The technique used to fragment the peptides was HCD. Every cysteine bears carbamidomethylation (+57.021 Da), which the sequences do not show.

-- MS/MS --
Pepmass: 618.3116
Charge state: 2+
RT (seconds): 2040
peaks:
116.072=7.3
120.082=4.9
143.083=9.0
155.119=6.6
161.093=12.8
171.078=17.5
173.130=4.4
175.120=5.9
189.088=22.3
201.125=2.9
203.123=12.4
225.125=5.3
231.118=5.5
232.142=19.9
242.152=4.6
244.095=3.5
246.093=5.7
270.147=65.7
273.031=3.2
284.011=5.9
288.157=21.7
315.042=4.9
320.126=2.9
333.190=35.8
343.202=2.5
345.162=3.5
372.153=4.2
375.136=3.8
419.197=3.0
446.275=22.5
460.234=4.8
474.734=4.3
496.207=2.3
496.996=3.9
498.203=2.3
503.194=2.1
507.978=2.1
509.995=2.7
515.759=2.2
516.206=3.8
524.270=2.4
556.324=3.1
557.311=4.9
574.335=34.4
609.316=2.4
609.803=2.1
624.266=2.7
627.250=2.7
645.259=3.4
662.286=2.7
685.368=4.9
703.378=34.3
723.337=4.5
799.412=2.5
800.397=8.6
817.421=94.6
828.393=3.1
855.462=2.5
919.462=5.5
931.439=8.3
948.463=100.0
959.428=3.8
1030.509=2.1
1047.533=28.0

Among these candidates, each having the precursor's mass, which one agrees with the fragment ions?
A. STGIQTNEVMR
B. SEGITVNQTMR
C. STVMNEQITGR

Choose C, STVMNEQITGR. The counts of b and y ions that match are 4 for A, 1 for B and 15 for C.

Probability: 0.99
Explained peaks:
m/z 175.120: y1
m/z 232.142: y2
m/z 333.190: y3
m/z 446.275: y4
m/z 574.335: y5
m/z 703.378: y6
m/z 817.421: y7
m/z 948.463: y8
m/z 474.734: y8++
m/z 1047.533: y9
m/z 524.270: y9++
m/z 189.088: b2
m/z 288.157: b3
m/z 419.197: b4
m/z 662.286: b6
m/z 556.324: y5-H2O
m/z 557.311: y5-NH3
m/z 685.368: y6-H2O
m/z 799.412: y7-H2O
m/z 800.397: y7-NH3
m/z 931.439: y8-NH3
m/z 1030.509: y9-NH3
m/z 515.759: y9-NH3++
m/z 171.078: b2-H2O
m/z 270.147: b3-H2O
m/z 645.259: b6-NH3
m/z 161.093: a2
m/z 609.803: parent-NH3++
m/z 173.130: int(TV-CO)
m/z 201.125: int(TV)
m/z 203.123: int(VM-CO)
m/z 231.118: int(VM)
m/z 242.152: int(QI)
m/z 244.095: int(NE)
m/z 246.093: int(MN)
m/z 343.202: int(QIT)
m/z 345.162: int(VMN)
m/z 372.153: int(NEQ)
m/z 375.136: int(MNE)
m/z 503.194: int(MNEQ)